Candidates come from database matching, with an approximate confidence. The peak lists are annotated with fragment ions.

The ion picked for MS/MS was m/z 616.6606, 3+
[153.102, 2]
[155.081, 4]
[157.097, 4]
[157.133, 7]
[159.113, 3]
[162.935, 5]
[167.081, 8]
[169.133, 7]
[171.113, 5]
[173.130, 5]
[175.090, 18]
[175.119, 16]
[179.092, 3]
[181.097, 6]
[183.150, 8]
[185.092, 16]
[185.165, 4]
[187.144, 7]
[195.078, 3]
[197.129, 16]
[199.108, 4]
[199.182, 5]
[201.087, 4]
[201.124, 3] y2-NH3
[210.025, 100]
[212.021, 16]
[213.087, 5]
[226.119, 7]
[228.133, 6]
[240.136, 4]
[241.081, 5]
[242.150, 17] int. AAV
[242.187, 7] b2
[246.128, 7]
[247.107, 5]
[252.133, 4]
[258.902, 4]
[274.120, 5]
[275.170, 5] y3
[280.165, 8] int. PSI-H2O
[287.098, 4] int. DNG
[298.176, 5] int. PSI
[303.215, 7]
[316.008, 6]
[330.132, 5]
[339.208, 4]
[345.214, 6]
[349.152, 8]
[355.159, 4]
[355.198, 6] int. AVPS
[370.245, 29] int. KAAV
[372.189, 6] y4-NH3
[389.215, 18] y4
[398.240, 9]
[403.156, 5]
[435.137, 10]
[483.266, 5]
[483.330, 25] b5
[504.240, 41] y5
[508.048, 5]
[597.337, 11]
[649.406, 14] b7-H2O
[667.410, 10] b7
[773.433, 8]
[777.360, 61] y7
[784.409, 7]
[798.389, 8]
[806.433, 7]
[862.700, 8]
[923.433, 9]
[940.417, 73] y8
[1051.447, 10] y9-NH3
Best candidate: IKAAVPSIQYC(cam)LDNGAK
Posterior probability: 0.99
PTMs: carbamidomethylation on C11
Elemental formula: C81H134N22O25S
Theoretical neutral mass: 1846.9611 Da
Explained intensity: 43%
Bonds covered: 8 of 16
Precursor neutral mass: 1846.960 Da

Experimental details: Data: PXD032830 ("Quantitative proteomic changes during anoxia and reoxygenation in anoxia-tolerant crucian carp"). Proteins were cut into peptides with trypsin. For these measurements the instrument was Q Exactive.